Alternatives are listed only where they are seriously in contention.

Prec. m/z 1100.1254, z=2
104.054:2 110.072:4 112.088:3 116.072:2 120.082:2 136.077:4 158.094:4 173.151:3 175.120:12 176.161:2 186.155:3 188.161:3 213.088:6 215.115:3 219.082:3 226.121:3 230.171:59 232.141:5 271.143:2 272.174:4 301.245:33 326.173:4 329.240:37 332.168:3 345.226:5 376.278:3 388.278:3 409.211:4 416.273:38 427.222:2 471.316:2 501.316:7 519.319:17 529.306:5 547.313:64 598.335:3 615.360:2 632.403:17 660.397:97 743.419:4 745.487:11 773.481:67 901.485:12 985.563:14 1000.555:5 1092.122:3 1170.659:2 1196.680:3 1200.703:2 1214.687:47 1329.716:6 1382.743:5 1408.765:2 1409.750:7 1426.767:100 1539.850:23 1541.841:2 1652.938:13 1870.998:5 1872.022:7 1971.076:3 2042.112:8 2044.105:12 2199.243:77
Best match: [TMT6plex]-VSMLLPDLTVGTGANGVIGR (99%)
Molecular formula: C93[13C]4H168N25[15N]O29S
Theoretical neutral mass: 2198.2296 Da
Order not shown by the fragments: L8-T9, G11-T12, G13-A14, G16-V17
Fragment annotation: 175.12 [y1+], 232.14 [y2+], 345.23 [y3+], 501.32 [y5+], 615.36 [y6+], 743.42 [y8+], 901.49 [y10+], 1000.56 [y11+], 1214.69 [y13+], 1329.72 [y14+], 1426.77 [y15+], 1539.85 [y16+], 1652.94 [y17+], 1871.00 [y19+], 329.24 [b1+], 416.27 [b2+], 547.31 [b3+], 660.40 [b4+], 773.48 [b5+], 985.56 [b7+], 158.09 [y1-NH3+], 215.12 [y2-NH3+], 598.34 [y6-NH3+], 1196.68 [y13-H2O+], 1408.77 [y15-H2O+], 1409.75 [y15-NH3+], 529.31 [b3-H2O+], 301.25 [a1+], 388.28 [a2+], 519.32 [a3+], 632.40 [a4+], 745.49 [a5+], 2199.24 [p+], 213.09 [internal PD], 219.08 [internal SM], 271.14 [internal NGV], 326.17 [internal LPD], 332.17 [internal SML], 427.22 [internal PDLT], 104.05 [imm(M)], 112.09 [imm(R-NH3)], 230.17 [whole tag]

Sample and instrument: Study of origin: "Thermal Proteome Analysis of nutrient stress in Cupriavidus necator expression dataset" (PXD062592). The sample originates from Cupriavidus necator H16. Conditions of this sample: strain: H16; material: cells. Protease: trypsin. Recorded on Q Exactive. Peaks come from MaxQuant's processed lists, in which most multiply charged fragments are given as 1+.